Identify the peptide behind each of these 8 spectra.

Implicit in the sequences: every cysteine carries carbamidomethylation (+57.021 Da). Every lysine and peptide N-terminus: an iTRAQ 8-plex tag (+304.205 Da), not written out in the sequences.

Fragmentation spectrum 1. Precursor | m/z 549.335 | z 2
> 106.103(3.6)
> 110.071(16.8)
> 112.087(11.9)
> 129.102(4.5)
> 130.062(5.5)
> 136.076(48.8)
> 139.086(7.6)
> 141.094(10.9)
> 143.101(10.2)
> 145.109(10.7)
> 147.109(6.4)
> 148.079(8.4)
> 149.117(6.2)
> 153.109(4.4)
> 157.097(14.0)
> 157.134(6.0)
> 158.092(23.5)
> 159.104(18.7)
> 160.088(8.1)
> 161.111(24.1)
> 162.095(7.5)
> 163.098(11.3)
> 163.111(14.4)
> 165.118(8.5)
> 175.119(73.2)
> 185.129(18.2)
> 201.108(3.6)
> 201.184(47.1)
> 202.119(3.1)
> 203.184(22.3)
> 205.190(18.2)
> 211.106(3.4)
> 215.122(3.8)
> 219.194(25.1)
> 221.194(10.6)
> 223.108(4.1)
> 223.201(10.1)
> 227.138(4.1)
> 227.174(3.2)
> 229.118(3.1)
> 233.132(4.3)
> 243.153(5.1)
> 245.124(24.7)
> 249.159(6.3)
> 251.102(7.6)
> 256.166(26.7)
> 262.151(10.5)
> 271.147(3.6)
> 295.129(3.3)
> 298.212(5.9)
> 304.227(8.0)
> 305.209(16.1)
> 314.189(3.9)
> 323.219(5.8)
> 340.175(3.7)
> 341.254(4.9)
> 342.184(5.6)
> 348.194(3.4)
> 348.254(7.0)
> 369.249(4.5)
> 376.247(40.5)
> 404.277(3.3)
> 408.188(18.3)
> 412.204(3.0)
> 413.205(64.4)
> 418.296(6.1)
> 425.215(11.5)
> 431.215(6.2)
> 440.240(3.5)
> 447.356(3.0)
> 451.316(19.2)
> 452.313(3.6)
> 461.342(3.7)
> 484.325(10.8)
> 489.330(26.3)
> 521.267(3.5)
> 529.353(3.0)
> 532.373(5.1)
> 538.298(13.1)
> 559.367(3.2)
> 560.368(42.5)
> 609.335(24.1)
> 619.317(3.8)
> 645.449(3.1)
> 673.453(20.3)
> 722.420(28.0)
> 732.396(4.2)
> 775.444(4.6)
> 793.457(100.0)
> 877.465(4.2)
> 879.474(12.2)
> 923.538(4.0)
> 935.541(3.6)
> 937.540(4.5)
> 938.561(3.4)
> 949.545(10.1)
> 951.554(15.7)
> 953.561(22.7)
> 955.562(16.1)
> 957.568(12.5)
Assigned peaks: y1 (175.12), Imm-Y (136.08), b3 (560.37), b1 (376.25), y6 (722.42), b2 (489.33), y2-NH3 (245.12), y5 (609.34), y1-NH3 (158.09), b4 (673.45), y3-NH3 (408.19), y4 (538.30), Imm-R-NH3 (112.09), y3 (425.22), y2 (262.15), a1 (348.25), LAL internal (298.21), a3 (532.37), b6 (923.54), a2 (461.34), y4-NH3 (521.27), ALY internal (348.19)
Putative peptide: ALALYSR
ID confidence: firm
Other contenders: n/a
Calculated mass: 1096.6547 Da; Protein match: Tetratricopeptide repeat protein (PTTT1_LOCUS31677, A0A8J9X8K7); Protein's organism: Phaeodactylum tricornutum; Observed mass: 1096.655 Da

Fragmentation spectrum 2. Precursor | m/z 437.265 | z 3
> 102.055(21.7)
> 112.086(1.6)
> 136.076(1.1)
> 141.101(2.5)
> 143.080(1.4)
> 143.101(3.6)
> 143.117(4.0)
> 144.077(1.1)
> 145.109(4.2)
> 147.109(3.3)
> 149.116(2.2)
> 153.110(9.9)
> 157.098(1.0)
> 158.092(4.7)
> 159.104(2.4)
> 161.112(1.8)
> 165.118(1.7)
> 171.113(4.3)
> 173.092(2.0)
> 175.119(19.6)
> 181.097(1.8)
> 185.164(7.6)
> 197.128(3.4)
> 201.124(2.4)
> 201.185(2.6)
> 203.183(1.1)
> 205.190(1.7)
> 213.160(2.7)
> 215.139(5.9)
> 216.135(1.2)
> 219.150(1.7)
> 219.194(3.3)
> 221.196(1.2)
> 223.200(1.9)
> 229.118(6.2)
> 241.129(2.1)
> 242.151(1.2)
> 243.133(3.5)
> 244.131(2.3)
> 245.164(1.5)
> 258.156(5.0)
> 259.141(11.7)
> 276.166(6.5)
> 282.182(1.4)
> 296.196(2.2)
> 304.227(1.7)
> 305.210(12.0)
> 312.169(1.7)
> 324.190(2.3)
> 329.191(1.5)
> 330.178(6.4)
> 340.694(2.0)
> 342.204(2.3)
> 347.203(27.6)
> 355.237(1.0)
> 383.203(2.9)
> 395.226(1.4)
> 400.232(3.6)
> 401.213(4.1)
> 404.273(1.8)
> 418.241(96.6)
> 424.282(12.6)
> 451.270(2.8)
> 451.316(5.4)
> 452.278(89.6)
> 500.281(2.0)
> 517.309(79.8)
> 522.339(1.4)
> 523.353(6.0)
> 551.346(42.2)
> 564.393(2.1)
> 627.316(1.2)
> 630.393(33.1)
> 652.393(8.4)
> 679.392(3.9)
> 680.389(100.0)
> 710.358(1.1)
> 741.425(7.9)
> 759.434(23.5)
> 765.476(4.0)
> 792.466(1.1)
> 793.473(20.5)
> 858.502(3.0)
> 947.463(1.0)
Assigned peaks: b3 (680.39), y4 (418.24), b1 (452.28), y5 (517.31), b2 (551.35), y6 (630.39), y3 (347.20), y7 (759.43), Imm-E (102.06), b4 (793.47), y1 (175.12), a1 (424.28), tag ion (305.21), y2-NH3 (259.14), a3 (652.39), y7-H2O (741.43), IV-CO internal (185.16), y2 (276.17), y3-NH3 (330.18), VE internal (229.12), a2 (523.35), EI-CO internal (215.14), y2-H2O (258.16), y1-NH3 (158.09), VA internal (171.11), y4-NH3 (401.21), a4 (765.48), VA-CO internal (143.12), y4-H2O (400.23), EI internal (243.13), y8 (858.50), IV internal (213.16), VE-CO internal (201.12), VEI internal (342.20), VEI-H2O internal (324.19), AAT internal (244.13), y5-NH3 (500.28), AT internal (173.09), Imm-R-NH3 (112.09), y3-H2O (329.19), AA internal (143.08), VAA internal (242.15)
Putative peptide: FVEIVAATR
ID confidence: firm
Other contenders: n/a
Calculated mass: 1308.7708 Da; Protein match: RRM domain-containing protein (PHATRDRAFT_10024, B7FSD8); Protein's organism: Phaeodactylum tricornutum; Observed mass: 1308.773 Da

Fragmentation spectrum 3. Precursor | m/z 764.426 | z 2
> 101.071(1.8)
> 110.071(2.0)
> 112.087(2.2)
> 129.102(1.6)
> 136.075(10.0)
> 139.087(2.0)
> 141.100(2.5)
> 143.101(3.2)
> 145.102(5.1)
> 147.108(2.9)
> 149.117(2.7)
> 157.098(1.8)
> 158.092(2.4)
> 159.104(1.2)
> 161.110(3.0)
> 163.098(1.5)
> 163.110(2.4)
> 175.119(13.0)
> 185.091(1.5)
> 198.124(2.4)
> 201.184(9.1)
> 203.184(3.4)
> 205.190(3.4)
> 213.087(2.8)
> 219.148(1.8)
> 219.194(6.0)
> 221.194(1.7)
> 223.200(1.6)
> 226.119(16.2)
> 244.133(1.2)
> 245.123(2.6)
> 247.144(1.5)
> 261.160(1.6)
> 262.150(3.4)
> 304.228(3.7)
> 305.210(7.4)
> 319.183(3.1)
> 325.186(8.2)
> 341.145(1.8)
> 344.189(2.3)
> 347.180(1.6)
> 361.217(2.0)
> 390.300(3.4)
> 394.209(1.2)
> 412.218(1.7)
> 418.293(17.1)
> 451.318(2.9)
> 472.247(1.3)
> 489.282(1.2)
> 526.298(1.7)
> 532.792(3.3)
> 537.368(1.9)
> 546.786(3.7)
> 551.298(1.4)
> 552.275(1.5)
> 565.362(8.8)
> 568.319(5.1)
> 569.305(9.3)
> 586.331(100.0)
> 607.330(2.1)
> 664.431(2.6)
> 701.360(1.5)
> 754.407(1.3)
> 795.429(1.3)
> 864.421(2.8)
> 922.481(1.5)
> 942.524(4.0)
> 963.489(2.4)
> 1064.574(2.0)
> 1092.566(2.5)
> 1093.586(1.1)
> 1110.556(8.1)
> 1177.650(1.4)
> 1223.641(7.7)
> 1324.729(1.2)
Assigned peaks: y5 (586.33), b1 (418.29), PQ internal (226.12), y1 (175.12), Imm-Y (136.08), y5-NH3 (569.31), b2 (565.36), PQV internal (325.19), y9 (1110.56), tag ion (305.21), y5-H2O (568.32), b5 (942.52), y9-H2O^2 (546.79), y2 (262.15), a1 (390.30), y7 (864.42), DP internal (213.09), b3 (664.43), y2-NH3 (245.12), y9-H2O (1092.57), y8 (963.49), PQ-CO internal (198.12), y1-NH3 (158.09), y3-NH3 (344.19), Imm-R-NH3 (112.09), y3 (361.22), a2 (537.37), DPQ internal (341.15), Imm-Q (101.07), FV-CO internal (219.15), PQVS internal (412.22), y6 (701.36), FV internal (247.14), DP-CO internal (185.09), y4-NH3 (472.25), y4 (489.28)
Putative peptide: IFVYDPQVSR
ID confidence: firm
Other contenders: n/a
Calculated mass: 1526.8400 Da; Protein match: UDP-glucose 6-dehydrogenase (PTTT1_LOCUS43523, A0A8J9SGH1); Protein's organism: Phaeodactylum tricornutum; Observed mass: 1526.837 Da

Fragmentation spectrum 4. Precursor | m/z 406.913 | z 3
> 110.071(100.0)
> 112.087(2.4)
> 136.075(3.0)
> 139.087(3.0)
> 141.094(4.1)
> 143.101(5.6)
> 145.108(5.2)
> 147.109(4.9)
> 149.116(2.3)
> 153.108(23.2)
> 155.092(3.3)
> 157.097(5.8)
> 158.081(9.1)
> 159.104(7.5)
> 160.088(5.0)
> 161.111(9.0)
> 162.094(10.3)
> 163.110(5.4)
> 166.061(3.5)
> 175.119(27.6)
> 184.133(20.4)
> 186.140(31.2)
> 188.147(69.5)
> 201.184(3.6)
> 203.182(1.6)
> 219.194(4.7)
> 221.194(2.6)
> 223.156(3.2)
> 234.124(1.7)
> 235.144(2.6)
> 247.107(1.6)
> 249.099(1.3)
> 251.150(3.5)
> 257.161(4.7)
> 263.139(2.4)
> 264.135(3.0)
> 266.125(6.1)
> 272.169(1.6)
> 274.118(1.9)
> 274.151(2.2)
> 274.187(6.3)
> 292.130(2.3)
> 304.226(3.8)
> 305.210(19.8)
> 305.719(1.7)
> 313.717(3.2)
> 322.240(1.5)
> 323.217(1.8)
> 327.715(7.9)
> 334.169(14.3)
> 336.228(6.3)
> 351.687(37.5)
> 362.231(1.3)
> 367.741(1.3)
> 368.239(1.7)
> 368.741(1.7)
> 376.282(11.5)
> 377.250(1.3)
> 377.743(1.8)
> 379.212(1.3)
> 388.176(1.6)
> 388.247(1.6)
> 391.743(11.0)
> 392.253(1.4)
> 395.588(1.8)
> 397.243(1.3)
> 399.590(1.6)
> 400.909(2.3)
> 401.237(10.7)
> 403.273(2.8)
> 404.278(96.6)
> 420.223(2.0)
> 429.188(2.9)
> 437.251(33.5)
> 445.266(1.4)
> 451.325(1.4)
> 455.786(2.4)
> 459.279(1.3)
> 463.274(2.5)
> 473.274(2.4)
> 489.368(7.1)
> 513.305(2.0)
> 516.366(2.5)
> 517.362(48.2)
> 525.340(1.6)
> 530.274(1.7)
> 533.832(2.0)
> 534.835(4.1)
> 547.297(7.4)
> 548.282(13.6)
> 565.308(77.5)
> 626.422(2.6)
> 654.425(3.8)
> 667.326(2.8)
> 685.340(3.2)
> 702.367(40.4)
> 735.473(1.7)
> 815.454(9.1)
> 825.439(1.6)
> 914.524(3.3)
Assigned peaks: Imm-H (110.07), b1 (404.28), y4 (565.31), b2 (517.36), y5 (702.37), y5^2 (351.69), y3 (437.25), y1 (175.12), tag ion (305.21), y4-NH3 (548.28), a1 (376.28), b4^2 (391.74), precursor-NH3^3 (401.24), y6 (815.45), b3^2 (327.72), y4-H2O (547.30), a2 (489.37), y2 (274.19), HQ internal (266.13), y2-NH3 (257.16), b3 (654.43), LH internal (251.15), y5-NH3 (685.34), LH-CO internal (223.16), QY-CO internal (264.14), Imm-Y (136.08), HQY internal (429.19), YV-CO internal (235.14), a3 (626.42), Imm-R-NH3 (112.09), b5^2 (473.27), YV internal (263.14), precursor-H2O^3 (400.91), QY internal (292.13), y3-NH3 (420.22)
Putative peptide: VLHQYVR
ID confidence: firm
Other contenders: n/a
Calculated mass: 1217.7187 Da; Protein match: SEC7 domain-containing protein (PTTT1_LOCUS23161, A0A8J9X405); Protein's organism: Phaeodactylum tricornutum; Observed mass: 1217.717 Da

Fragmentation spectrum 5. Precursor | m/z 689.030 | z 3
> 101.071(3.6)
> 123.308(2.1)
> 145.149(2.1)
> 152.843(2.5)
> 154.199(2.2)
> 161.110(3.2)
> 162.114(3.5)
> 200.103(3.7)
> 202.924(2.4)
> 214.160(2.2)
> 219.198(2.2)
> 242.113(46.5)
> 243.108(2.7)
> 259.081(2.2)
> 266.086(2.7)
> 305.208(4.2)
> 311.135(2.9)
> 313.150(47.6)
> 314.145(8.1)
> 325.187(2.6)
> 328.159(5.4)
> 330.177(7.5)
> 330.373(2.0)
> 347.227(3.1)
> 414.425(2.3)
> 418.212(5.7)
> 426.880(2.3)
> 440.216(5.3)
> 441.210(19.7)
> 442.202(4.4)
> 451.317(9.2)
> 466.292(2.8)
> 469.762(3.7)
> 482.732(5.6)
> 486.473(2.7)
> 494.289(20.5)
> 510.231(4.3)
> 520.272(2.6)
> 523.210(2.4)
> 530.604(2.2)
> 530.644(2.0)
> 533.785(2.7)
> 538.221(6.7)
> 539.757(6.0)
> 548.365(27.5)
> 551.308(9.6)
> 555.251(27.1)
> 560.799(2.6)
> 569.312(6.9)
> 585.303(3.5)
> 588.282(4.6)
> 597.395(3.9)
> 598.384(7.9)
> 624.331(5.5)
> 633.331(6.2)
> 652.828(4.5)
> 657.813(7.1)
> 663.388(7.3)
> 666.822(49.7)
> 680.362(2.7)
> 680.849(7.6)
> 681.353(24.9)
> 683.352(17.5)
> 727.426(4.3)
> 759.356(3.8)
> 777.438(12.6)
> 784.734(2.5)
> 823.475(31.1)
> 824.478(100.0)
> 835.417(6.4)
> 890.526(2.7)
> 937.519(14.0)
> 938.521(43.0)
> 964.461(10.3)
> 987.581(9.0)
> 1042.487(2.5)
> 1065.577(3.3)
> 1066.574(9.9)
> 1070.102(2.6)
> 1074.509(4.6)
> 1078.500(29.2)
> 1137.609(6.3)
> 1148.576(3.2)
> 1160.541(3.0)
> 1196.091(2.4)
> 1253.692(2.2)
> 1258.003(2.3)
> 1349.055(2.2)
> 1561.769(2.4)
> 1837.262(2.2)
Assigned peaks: b9 (1078.50), y2 (548.37), y6^2 (494.29), precursor-NH3^3 (683.35), y4 (777.44), b8 (964.46), y7^2 (551.31), y1 (451.32), y6 (987.58), y3 (663.39), b7 (835.42), y5 (890.53)
Putative peptide: GSGGSNAENPLNDPK
ID confidence: firm
Other contenders: n/a
Calculated mass: 2064.0697 Da; Protein match: NAD(P)-binding domain-containing protein (PHATRDRAFT_42659, B7FP35); Protein's organism: Phaeodactylum tricornutum; Observed mass: 2064.068 Da

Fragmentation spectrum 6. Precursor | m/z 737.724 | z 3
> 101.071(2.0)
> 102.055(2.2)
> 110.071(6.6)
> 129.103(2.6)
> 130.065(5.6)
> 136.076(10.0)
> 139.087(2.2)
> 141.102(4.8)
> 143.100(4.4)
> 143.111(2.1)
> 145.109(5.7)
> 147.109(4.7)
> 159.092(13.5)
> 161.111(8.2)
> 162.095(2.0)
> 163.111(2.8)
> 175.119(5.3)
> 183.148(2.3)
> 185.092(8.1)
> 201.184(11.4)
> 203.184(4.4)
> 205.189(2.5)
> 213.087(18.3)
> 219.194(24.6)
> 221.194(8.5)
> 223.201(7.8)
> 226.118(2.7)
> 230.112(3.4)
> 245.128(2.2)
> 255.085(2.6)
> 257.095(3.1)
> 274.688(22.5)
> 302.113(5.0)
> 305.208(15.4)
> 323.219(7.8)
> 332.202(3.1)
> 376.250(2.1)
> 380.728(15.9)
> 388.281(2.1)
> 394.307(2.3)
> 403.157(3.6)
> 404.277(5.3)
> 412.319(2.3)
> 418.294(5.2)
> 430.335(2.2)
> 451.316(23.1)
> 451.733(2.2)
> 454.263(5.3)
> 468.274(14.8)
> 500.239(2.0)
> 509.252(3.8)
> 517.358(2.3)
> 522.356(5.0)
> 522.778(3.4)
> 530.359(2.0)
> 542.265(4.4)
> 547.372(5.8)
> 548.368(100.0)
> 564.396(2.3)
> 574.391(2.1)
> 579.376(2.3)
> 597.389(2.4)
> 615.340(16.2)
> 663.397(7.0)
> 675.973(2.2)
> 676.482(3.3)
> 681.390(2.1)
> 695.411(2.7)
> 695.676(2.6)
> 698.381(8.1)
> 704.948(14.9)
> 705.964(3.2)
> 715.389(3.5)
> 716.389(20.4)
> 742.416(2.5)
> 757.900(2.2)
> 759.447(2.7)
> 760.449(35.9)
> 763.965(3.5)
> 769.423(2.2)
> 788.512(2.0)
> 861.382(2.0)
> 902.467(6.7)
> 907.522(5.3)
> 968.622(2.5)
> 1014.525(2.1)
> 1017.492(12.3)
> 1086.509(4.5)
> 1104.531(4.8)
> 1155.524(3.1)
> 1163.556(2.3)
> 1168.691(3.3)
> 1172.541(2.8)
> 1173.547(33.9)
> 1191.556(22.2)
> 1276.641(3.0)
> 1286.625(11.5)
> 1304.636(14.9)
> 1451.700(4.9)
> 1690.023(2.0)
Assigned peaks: y2 (548.37), y4 (760.45), b7-H2O (1173.55), y1 (451.32), y2^2 (274.69), b7 (1191.56), b3 (716.39), PD internal (213.09), b2 (615.34), y4^2 (380.73), b8 (1304.64), b1 (468.27), Imm-W (159.09), b5 (1017.49), b8-H2O (1286.63), Imm-Y (136.08), b3-H2O (698.38), PD-CO internal (185.09), y3 (663.40), b4 (902.47), y5^2 (454.26), y5 (907.52), WD internal (302.11), b9 (1451.70), b6 (1104.53), b6-H2O (1086.51), TWD internal (403.16), y3^2 (332.20), a8 (1276.64), a7 (1163.56), FP internal (245.13), y2-H2O (530.36)
Putative peptide: YFTWDSSLFPDPK
ID confidence: firm
Other contenders: n/a
Calculated mass: 2210.1509 Da; Protein match: Glycoside hydrolase family 31 N-terminal domain-containing protein (PTTT1_LOCUS51891, A0A8J9TND6); Protein's organism: Phaeodactylum tricornutum; Observed mass: 2210.150 Da

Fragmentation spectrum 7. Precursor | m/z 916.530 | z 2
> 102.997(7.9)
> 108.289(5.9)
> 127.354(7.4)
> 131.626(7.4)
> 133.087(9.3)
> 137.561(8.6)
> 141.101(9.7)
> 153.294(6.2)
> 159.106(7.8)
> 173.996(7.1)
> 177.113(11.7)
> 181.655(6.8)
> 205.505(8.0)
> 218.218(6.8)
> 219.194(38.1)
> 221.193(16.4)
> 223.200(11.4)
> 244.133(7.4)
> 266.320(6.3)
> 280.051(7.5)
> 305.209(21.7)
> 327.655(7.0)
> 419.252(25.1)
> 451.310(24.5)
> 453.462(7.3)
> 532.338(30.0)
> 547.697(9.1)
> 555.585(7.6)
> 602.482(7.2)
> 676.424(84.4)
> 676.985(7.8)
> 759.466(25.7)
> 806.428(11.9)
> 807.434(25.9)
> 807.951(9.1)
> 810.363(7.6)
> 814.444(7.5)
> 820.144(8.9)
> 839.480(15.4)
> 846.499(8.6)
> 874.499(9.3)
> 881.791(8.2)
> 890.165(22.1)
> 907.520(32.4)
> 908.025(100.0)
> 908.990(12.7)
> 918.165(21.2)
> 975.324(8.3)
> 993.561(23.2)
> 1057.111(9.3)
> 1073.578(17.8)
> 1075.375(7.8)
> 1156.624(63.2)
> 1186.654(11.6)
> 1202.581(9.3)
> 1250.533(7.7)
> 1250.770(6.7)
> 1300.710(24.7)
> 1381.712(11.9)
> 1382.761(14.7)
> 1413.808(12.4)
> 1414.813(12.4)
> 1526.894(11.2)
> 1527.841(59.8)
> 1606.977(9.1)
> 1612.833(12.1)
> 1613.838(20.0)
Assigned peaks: precursor-NH3^2 (908.03), y4 (676.42), b7 (1156.62), precursor-H2O^2 (907.52), b2 (532.34), b4 (759.47), b1 (419.25), y9 (1300.71), y1 (451.31), b6 (993.56), tag ion (305.21), y7 (1073.58), y5 (839.48), y10 (1413.81), y10 M+1 (1414.81), b10 (1381.71), y8 (1186.65), b5 (846.50)
Putative peptide: NINLSFYPGAK
ID confidence: firm
Other contenders: n/a
Calculated mass: 1831.0453 Da; Protein match: ABC transporter domain-containing protein (PHATRDRAFT_41857, B7FUW2); Protein's organism: Phaeodactylum tricornutum; Observed mass: 1831.045 Da

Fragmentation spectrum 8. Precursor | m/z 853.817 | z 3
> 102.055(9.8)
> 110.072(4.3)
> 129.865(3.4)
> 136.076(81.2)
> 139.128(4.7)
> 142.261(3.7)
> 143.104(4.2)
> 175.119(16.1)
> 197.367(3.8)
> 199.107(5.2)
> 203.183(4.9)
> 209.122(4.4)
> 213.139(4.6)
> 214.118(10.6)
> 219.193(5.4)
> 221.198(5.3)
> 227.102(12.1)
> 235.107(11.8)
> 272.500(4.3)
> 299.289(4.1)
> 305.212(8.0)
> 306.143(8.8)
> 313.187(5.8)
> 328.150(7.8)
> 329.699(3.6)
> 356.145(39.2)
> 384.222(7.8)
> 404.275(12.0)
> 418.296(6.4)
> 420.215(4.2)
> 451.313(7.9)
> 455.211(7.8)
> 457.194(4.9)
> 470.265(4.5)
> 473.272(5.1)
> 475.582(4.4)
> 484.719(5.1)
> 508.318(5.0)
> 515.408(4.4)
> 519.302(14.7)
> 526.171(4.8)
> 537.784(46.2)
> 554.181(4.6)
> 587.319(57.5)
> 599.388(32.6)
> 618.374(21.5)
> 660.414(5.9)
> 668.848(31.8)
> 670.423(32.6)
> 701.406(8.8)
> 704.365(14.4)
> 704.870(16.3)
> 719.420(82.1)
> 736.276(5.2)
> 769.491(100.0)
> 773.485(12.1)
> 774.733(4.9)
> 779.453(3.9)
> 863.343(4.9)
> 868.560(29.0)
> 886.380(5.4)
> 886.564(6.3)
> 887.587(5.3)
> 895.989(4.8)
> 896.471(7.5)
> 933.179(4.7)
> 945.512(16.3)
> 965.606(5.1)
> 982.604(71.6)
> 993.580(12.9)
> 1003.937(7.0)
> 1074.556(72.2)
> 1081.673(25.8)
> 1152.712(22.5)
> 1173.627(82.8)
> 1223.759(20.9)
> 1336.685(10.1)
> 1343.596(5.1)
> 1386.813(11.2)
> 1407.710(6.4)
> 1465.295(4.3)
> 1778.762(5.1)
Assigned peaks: y7 (769.49), b8 (1173.63), b4 (719.42), Imm-Y (136.08), b7 (1074.56), y9 (982.60), PEE internal (356.15), y6 (670.42), y5 (599.39), y8 (868.56), y10 (1081.67), y11 (1152.71), b3 (618.37), y12 (1223.76), b6 (945.51), y1 (175.12), b2 (519.30), PE internal (227.10), b1 (404.28), YA internal (235.11), y13 (1386.81), VN internal (214.12), b9 (1336.69), Imm-E (102.06), b4-H2O (701.41), YAA internal (306.14), tag ion (305.21), TPE internal (328.15), AVNV internal (384.22), PEEV internal (455.21), b10 (1407.71), VNV internal (313.19), TP internal (199.11), TPEE internal (457.19)
Putative peptide: VDVTPEEVYAAVNVVAPTLIR
ID confidence: firm
Other contenders: n/a
Calculated mass: 2558.4263 Da; Protein match: Carboxypeptidase (PTTT1_LOCUS55578, A0A8J9X971); Protein's organism: Phaeodactylum tricornutum; Observed mass: 2558.429 Da

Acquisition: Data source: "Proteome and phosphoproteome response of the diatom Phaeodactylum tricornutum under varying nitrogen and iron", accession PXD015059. Species: Phaeodactylum tricornutum. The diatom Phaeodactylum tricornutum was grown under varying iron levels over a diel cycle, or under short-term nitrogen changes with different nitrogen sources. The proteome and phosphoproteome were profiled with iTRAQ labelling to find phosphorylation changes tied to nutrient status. Enzymatic digestion was performed using trypsin. Mass spectrometer: LTQ Orbitrap Velos.